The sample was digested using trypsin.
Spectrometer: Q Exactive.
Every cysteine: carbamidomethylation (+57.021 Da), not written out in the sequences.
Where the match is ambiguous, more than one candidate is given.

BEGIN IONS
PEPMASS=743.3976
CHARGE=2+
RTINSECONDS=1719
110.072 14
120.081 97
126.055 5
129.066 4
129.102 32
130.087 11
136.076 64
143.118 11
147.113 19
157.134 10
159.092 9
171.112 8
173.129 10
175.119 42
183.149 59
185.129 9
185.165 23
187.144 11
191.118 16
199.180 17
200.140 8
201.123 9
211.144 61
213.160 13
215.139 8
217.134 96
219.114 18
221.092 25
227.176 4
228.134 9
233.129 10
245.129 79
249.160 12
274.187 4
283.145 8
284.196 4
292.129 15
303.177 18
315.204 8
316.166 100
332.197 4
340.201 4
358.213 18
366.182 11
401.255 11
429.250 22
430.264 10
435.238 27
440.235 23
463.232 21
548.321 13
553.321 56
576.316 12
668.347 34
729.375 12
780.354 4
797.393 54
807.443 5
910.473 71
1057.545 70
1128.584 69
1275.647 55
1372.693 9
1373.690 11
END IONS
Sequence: IPFAFLEDIHQR
Chance of being right: 99%
Other possibilities: nothing close
Bond coverage: 11 of 11
Order not fixed by the main ion series: none
Peak labels: 110.072 = immonium H, 120.081 = immonium F, 175.119 = y1, 183.149 = a2, 191.118 = internal-FA-CO, 211.144 = b2, 217.134 = internal-PF-CO, 219.114 = internal-FA, 245.129 = internal-PF, 303.177 = y2, 316.166 = internal-PFA, 332.197 = internal-AFL, 340.201 = b3-H2O, 358.213 = b3, 366.182 = internal-FAF, 401.255 = a4, 429.250 = b4, 440.235 = y3, 463.232 = internal-PFAF, 548.321 = a5, 553.321 = y4, 576.316 = b5, 668.347 = y5, 797.393 = y6, 910.473 = y7, 1057.545 = y8, 1128.584 = y9, 1275.647 = y10, 1372.693 = y11, 1373.690 = y11 M+1